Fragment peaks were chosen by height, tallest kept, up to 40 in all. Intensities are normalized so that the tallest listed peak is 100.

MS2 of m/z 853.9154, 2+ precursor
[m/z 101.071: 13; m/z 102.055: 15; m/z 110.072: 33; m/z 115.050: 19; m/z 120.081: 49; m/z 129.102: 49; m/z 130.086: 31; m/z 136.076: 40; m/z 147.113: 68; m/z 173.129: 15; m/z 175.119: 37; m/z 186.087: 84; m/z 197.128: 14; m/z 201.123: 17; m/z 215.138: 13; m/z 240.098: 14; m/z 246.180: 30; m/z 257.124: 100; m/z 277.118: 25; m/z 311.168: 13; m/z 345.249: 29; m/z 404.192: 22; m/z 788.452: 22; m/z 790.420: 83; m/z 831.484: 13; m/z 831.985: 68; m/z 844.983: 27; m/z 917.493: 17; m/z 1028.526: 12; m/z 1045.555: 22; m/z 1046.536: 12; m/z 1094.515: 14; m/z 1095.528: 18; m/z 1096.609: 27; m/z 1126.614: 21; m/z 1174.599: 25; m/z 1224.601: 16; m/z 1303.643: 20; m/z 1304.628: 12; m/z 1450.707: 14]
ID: (carb)-AAAFEEQENETVVVK [0.99]
Elemental formula: C73H115N19O28 | Precursor error: +0.2 ppm | Matched intensity: 60% | Protein match: Talin-1 (TLN1, Q9Y490) | Protein positions: 2477-2491 | Residues the ladder does not order: N9-V12
Annotated peaks:
147.113 → y1
246.180 → y2
345.249 → y3
788.452 → y7
917.493 → y8
1045.555 → y9
1174.599 → y10
1303.643 → y11
1450.707 → y12
115.050 → b1
186.087 → b2
257.124 → b3
404.192 → b4
129.102 → y1-H2O
130.086 → y1-NH3
1028.526 → y9-NH3
173.129 → int TV-CO
201.123 → int TV
277.118 → int FE
101.071 → Imm-Q
102.055 → Imm-E
120.081 → Imm-F

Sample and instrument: The sample comes from Homo sapiens. Sample conditions: material: cell line; strain: KURAMOCHI. Digested with trypsin. Fragmentation mode: HCD.